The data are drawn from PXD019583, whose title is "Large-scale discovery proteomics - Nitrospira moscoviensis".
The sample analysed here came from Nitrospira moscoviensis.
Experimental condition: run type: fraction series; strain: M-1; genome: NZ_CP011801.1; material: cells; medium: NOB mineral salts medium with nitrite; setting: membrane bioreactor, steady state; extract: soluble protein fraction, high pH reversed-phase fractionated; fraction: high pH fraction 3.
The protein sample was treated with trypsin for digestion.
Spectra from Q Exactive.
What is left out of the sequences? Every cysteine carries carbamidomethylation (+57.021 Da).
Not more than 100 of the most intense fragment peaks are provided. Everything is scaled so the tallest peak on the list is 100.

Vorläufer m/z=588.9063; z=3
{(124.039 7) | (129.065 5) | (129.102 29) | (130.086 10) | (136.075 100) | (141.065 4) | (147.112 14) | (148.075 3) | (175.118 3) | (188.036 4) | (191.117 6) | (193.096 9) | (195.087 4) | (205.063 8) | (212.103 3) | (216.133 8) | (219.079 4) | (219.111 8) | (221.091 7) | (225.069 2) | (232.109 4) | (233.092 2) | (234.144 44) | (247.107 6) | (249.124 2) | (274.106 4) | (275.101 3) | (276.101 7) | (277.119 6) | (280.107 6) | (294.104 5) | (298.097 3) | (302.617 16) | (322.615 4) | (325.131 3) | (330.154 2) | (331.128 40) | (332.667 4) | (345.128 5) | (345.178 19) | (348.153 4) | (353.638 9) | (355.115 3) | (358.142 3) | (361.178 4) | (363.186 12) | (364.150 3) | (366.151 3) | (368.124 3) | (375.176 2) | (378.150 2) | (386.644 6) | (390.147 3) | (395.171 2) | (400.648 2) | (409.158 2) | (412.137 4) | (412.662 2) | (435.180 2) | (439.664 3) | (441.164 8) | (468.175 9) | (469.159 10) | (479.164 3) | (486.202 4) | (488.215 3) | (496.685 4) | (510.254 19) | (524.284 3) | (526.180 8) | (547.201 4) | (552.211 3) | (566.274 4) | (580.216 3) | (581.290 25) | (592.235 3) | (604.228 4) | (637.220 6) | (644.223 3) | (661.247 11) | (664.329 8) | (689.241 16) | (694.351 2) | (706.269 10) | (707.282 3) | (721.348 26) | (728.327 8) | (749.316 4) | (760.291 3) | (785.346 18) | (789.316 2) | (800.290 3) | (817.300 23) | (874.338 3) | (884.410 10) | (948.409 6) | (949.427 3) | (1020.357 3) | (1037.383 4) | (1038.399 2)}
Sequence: GGGCHGYQYGM[+15.9949]AFESK [0.99]
Modified residues: oxidation on M11
Chemical formula: C75H105N21O25S2
Share of listed intensity explained: 67%
Protein match: Iron-sulfur cluster insertion protein ErpA 2 (erpA, A0A0K2GHP6)
Observed mass: 1763.697 Da
Order not shown by the fragments: G1-H5
Fragment annotation: [(129.102, "y1-H2O+"), (130.086, "y1-NH3+"), (136.075, "Y immonium"), (147.112, "y1+"), (191.117, "internal AF-CO"), (193.096, "internal GY-CO"), (195.087, "internal HG"), (205.063, "internal GM[+15.9949]"), (216.133, "y2-H2O+"), (219.079, "internal M[+15.9949]A"), (219.111, "internal AF"), (221.091, "internal GY"), (234.144, "y2+"), (249.124, "internal FE-CO"), (276.101, "internal GM[+15.9949]A"), (277.119, "internal FE"), (298.097, "internal CH"), (345.128, "b7++"), (345.178, "y3-H2O+"), (348.153, "internal AFE"), (355.115, "internal GCH"), (363.186, "y3+"), (364.150, "internal FES"), (368.124, "internal YGM[+15.9949]"), (409.158, "b8++"), (412.137, "internal GGCH"), (441.164, "a5+"), (469.159, "b5+"), (510.254, "y4+"), (526.180, "b6+"), (581.290, "y5+"), (661.247, "a7+"), (664.329, "y6-CH4SO+"), (689.241, "b7+"), (721.348, "y7-CH4SO+"), (728.327, "y6+"), (785.346, "y7+"), (817.300, "b8+"), (884.410, "y8-CH4SO+"), (948.409, "y8+"), (1020.357, "b10-NH3+"), (1037.383, "b10+")]